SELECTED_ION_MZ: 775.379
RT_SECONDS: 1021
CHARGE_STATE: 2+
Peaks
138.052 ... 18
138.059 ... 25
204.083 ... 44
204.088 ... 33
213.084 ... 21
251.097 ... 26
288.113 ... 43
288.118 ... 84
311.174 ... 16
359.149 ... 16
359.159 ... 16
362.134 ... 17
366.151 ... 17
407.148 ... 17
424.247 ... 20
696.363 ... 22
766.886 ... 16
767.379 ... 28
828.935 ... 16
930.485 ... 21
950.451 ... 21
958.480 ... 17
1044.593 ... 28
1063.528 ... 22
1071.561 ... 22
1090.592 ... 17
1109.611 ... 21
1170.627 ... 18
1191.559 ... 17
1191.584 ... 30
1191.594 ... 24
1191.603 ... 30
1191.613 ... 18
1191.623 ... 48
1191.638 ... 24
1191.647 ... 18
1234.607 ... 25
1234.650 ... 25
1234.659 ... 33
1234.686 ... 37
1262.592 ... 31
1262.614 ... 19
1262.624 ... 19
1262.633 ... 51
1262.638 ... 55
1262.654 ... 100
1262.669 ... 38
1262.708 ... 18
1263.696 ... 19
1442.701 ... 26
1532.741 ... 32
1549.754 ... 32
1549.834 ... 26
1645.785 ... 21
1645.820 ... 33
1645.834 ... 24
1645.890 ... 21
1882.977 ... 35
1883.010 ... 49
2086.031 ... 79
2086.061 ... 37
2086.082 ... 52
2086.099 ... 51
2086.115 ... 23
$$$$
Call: YDTVISRDIQAPDG (99%)
Modifications: none | Chemical formula: C66H104N18O25 | Intensity explained: 23% | Bonds covered: 7 of 13 | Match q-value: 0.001 | Source protein: Low-density lipoprotein receptor (LDLR, P01130) | Residues: 465-478 | Observed mass: 1548.743 Da
Fragment ions:
* 288.118 = y3
* 1262.638 = b11
* 1549.754 = parent
* 1191.603 = b10
* 767.379 = parent-NH3^2 iso1
* 251.097 = a2
* 1234.650 = a11
* 1063.528 = b9
* 1071.561 = y10
* 950.451 = b8
* 1170.627 = y11
* 362.134 = b3-H2O
* 958.480 = y9
* 359.159 = y4
* 766.886 = parent-NH3^2

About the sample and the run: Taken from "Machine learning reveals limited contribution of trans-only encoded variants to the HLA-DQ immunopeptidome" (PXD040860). Organism: Homo sapiens. Experimental condition: run type: fraction series; strain: IHW09023; material: HLA-homozygous B lymphoblastoid cells; medium: RPMI with 15% fetal bovine serum and sodium pyruvate; extract: HLA-DQ-bound peptides (SPVL3 antibody affinity eluate); fraction: RP-HPLC fraction 19. The samples were not digested with a protease. These spectra were measured on TripleTOF 5600.